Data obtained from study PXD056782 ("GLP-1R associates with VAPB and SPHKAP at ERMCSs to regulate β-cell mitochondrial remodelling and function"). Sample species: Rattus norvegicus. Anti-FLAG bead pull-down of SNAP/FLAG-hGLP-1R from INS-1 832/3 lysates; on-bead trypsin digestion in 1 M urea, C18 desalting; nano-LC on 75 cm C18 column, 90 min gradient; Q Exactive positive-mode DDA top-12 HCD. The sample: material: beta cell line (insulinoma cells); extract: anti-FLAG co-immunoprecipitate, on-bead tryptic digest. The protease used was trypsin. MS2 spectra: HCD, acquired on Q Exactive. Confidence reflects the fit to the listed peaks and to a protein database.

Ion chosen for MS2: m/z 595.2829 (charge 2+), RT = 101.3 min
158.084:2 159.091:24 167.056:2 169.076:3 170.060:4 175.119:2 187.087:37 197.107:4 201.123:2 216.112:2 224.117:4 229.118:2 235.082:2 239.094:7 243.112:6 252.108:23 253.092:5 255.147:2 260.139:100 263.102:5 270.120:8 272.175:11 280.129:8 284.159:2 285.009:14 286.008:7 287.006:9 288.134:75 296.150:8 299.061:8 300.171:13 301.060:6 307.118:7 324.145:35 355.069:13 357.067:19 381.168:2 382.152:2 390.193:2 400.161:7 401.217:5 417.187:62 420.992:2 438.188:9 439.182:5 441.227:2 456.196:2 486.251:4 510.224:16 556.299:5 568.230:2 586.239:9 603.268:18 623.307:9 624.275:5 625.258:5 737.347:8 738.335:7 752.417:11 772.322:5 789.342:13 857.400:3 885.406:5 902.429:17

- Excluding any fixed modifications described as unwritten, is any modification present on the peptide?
  No reportable modification.

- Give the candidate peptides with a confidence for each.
    TWLWWHNF, firm, 99%

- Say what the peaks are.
  280.129 = y_2 | 417.187 = y_3 | 603.268 = y_4 | 789.342 = y_5 | 902.429 = y_6 | 288.134 = b_2 | 401.217 = b_3 | 263.102 = y_2-NH3 | 400.161 = y_3-NH3 | 586.239 = y_4-NH3 | 772.322 = y_5-NH3 | 885.406 = y_6-NH3 | 270.120 = b_2-H2O | 260.139 = a_2 | 252.108 = internal HN | 272.175 = internal WL-CO | 296.150 = internal WH-CO | 300.171 = internal WL | 324.145 = internal WH | 438.188 = internal WHN | 486.251 = internal WLW | 510.224 = internal WWH | 623.307 = internal LWWH | 159.091 = immonium W

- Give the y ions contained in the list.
  y2, y3, y4, y5 and y6.

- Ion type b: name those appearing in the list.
  b2 and b3.

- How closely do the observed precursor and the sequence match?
  Compared with the calculated m/z (595.2825), the error amounts to +0.6 ppm.